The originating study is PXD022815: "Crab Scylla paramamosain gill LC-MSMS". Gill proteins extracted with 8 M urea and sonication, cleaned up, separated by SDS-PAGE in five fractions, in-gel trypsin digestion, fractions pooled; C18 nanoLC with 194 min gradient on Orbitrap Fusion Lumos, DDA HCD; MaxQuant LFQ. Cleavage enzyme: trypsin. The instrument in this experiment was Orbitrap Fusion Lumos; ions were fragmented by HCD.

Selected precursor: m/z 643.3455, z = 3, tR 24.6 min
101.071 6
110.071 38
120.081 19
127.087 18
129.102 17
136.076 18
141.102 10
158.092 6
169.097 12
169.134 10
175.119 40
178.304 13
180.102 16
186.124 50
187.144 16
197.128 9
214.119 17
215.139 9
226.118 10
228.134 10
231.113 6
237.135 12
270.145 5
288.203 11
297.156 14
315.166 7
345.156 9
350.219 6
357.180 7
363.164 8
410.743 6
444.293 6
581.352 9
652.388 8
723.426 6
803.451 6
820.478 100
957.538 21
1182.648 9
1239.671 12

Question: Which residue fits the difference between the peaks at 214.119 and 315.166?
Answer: With a residue mass of 101.048, threonine (T) matches the gap of 101.047.

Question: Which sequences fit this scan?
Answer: NVTINFGPQHPAAHGVLR (0.99)

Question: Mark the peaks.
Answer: 175.119 is y1, 288.203 is y2, 444.293 is y4, 581.352 is y5, 652.388 is y6, 723.426 is y7, 820.478 is y8, 410.743 is y8(2+), 957.538 is y9, 1182.648 is y11, 1239.671 is y12, 214.119 is b2, 315.166 is b3, 158.092 is y1-NH3, 803.451 is y8-NH3, 297.156 is b3-H2O, 186.124 is a2, 141.102 is internal PA-CO, 169.097 is internal PA, 187.144 is internal TI-CO, 197.128 is internal TI-H2O, 215.139 is internal TI, 226.118 is internal PQ, 228.134 is internal IN, 101.071 is imm Q, 110.071 is imm H, 120.081 is imm F

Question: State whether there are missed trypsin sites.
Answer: Count: 0.